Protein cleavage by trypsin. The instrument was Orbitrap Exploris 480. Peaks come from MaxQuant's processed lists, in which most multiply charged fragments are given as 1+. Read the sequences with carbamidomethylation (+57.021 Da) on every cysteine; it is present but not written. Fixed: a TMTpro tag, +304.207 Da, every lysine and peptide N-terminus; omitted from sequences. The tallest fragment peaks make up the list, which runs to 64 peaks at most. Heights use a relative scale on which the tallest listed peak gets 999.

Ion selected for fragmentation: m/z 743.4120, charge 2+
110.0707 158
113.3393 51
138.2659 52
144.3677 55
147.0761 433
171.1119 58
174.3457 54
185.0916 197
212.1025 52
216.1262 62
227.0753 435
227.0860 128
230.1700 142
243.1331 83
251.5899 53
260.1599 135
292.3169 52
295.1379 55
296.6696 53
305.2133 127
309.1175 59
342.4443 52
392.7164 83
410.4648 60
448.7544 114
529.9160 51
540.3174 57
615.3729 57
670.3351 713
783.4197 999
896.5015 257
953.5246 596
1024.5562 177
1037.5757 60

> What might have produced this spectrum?
  YSDLLGATTIQ	secure, 99%

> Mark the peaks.
b4 783.42; b3 670.34; b6 953.52; y1 147.08; b5 896.50; b7 1024.56; y2 260.16; cleaved tag 305.21; y2-17 243.13; LG internal 171.11

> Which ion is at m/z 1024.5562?
m/z 1024.5562 corresponds to b7, i.e. the first 7 residues (YSDLLGA), charge 1+.

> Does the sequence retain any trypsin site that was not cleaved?
No.